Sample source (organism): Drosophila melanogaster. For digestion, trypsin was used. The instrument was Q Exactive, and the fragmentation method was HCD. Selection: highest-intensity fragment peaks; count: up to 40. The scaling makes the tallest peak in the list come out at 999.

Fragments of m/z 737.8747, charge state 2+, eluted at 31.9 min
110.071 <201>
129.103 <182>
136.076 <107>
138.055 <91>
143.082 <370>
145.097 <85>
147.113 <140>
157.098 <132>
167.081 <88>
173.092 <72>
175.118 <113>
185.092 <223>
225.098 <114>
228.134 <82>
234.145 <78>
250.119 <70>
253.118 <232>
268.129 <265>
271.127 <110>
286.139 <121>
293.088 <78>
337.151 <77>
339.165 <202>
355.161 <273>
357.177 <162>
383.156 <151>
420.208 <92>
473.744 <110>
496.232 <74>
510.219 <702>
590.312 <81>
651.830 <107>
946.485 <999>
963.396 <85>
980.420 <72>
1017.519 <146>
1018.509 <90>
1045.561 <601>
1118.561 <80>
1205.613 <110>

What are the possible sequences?
ATPSTAPGTTGLSGEK
P(correct): 99%
Alternatives: nothing close

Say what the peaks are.
y1-H2O+ (129.103) | a2+ (145.097) | y1+ (147.113) | b2+ (173.092) | internal TPS-H2O (268.129) | internal TPS (286.139) | b4-H2O+ (339.165) | b4+ (357.177) | y4+ (420.208) | y10++ (473.744) | y6+ (590.312) | y14++ (651.830) | y10+ (946.485) | y11+ (1017.519) | y12+ (1118.561)

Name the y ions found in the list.
y1, y4, y6, y10, y11, y12 and y14.

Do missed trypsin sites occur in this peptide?
Zero.

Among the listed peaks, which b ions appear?
b2 and b4.

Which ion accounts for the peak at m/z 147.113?
The signal at m/z 147.113 is annotated y1+: the last residue (K), charge 1+.